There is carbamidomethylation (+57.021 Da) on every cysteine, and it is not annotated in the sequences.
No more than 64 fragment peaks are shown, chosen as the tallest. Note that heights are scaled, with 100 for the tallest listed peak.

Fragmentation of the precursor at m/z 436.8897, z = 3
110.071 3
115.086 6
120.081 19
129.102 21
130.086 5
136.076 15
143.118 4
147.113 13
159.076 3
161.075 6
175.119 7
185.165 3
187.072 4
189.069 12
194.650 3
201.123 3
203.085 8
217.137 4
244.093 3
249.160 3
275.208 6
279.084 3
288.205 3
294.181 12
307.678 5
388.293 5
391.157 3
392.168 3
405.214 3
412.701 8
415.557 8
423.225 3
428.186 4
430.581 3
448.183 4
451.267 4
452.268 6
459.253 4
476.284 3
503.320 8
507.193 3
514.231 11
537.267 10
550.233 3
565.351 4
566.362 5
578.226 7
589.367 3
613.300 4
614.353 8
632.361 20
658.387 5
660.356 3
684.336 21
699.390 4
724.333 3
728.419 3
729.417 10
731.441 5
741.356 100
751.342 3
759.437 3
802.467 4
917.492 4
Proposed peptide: M(+15.99)MLDAVEDIKK (fair); or MM(+15.99)LDAVEDIKK (speculative)
Neutral mass: 1307.647 Da
Peak identities (top candidate):
110.071 3 ?
115.086 6 ?
120.081 19 ?
129.102 21 y1-H2O
130.086 5 y1-NH3
136.076 15 ?
143.118 4 ?
147.113 13 y1
159.076 3 ?
161.075 6 ?
175.119 7 ?
185.165 3 ?
187.072 4 ?
189.069 12 ?
194.650 3 y3^2
201.123 3 ?
203.085 8 ?
217.137 4 ?
244.093 3 ?
249.160 3 ?
275.208 6 y2
279.084 3 b2
288.205 3 ?
294.181 12 ?
307.678 5 y5-H2O^2
388.293 5 y3
391.157 3 ?
392.168 3 b3
405.214 3 ?
412.701 8 ?
415.557 8 parent-CH4SO^3
423.225 3 ?
428.186 4 ?
430.581 3 ?
448.183 4 ?
451.267 4 ?
452.268 6 ?
459.253 4 y8^2
476.284 3 ?
503.320 8 y4
507.193 3 b4
514.231 11 b5-CH4SO
537.267 10 ?
550.233 3 a5
565.351 4 ?
566.362 5 ?
578.226 7 b5
589.367 3 ?
613.300 4 b6-CH4SO
614.353 8 y5-H2O
632.361 20 y5
658.387 5 ?
660.356 3 ?
684.336 21 ?
699.390 4 ?
724.333 3 ?
728.419 3 ?
729.417 10 ?
731.441 5 ?
741.356 100 ?
751.342 3 ?
759.437 3 ?
802.467 4 y7
917.492 4 y8
Likely co-fragmented peptide: MGFNEFK (2+), giving b2 189.069, y2 294.181, y3 423.225, y4 537.267, y5 684.336, y6 741.356

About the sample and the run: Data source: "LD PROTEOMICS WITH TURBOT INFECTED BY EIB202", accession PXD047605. Biological source: Scophthalmus maximus. Liver homogenised in sucrose buffer, lipid droplets purified by ultracentrifugation and washing, proteins extracted; 4D label-free LC-MS/MS on Q Exactive HF. Cleavage enzyme: trypsin. Recorded with HCD fragmentation (instrument: Q Exactive HF).